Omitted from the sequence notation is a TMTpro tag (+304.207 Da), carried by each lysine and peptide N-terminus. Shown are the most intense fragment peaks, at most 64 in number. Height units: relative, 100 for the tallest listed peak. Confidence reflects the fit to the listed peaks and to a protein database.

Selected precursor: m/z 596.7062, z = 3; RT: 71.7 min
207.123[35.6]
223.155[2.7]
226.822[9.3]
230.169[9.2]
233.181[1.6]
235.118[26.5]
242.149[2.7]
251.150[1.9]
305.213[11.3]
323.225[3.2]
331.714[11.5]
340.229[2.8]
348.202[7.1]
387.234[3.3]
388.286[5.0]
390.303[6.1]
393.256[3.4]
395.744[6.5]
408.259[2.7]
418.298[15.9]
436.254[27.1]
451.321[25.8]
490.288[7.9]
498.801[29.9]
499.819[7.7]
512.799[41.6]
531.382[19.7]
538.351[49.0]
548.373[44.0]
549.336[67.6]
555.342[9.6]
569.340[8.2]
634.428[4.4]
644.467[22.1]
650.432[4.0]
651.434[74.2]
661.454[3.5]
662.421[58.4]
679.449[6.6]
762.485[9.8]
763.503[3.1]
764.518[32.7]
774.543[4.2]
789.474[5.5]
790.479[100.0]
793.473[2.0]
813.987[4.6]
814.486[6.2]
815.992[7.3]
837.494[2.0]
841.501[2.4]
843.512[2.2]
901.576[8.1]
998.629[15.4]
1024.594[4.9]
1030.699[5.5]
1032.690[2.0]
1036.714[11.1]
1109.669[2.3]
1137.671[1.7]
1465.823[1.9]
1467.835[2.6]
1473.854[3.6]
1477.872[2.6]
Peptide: MIIQPHILSK
Conf.: 99%
Modified residues: only the fixed ones | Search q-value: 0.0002 | Source protein: Putative Zn-dependent protease (tldD, Q6MPA1) | Location: 1-10 | Organism: Bdellovibrio bacteriovorus | Measured neutral mass: 1787.097 Da | Order not shown by the fragments: none
Annotated peaks: 207.123 is int PH-28; 223.155 is int HI-28; 235.118 is int PH; 242.149 is int IQ; 251.150 is int HI; 305.213 is intact tag; 348.202 is int PHI; 408.259 is a1; 436.254 is b1; 451.321 is y1; 499.819 is y6^2; 512.799 is b6^2; 538.351 is y2; 549.336 is b2; 569.340 is b7^2; 634.428 is a3; 651.434 is y3; 662.421 is b3; 762.485 is a4; 764.518 is y4; 790.479 is b4; 901.576 is y5; 998.629 is y6; 1024.594 is b6; 1109.669 is y7-17; 1137.671 is b7

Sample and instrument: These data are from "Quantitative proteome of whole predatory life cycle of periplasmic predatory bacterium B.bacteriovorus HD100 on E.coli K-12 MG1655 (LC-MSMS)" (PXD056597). The sample under study is from Bdellovibrio bacteriovorus HD100. The study measures the proteome of the predatory bacterium Bdellovibrio bacteriovorus HD100 across its whole predatory life cycle on Escherichia coli K-12 MG1655 prey, sampling from 15 min to 7 h after mixing, plus attack-phase predator and prey-only controls. Each biological replicate (five in total) was TMTpro 18-plex labelled with a pooled reference, then fractionated at high pH before LC-MS/MS. Experimental condition: strain: HD100 and K-12 MG1655; material: cell pellet; genotype: wild type; medium: Ca/HEPES buffer. Protease for the digest: trypsin. Instrument = Orbitrap Fusion Lumos.